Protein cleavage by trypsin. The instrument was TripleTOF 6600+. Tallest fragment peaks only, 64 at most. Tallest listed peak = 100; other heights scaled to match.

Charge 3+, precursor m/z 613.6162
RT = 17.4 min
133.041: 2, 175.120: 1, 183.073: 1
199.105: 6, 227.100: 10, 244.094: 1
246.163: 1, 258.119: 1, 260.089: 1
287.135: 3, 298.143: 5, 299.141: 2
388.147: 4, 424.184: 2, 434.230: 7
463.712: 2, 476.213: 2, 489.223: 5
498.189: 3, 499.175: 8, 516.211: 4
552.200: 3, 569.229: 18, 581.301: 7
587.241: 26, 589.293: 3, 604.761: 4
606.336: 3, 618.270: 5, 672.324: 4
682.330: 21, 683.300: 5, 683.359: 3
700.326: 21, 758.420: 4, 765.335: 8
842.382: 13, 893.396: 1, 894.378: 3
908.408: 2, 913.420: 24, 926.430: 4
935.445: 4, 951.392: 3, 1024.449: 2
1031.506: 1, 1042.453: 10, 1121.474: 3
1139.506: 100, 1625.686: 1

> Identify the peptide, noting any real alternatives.
QASGDGAIPEAC[Carbamidomethyl]TFSTAR, firm, 99%

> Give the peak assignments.
y(1) = 175.120, y(4) = 434.230, y(5) = 581.301, y(7) = 842.382, y(8) = 913.420, y(9) = 1042.453, y(10) = 1139.506, b(3) = 287.135, b(6) = 516.211, b(7) = 587.241, b(8) = 700.326, b(10) = 926.430, y(9)-H2O = 1024.449, y(13)-NH3^2 = 682.330, b(2)-NH3 = 183.073, b(6)-H2O = 498.189, b(6)-NH3 = 499.175, b(7)-H2O = 569.229, b(8)-NH3 = 683.300, b(10)-H2O = 908.408, int PE = 227.100, int DGA = 244.094, int SGD = 260.089
Likely co-fragmented peptide: EYAVFEPGC[Carbamidomethyl]R (2+, m/z 614.28): y(4) = 489.223, y(5) = 618.270, y(6) = 765.335, y(8) = 935.445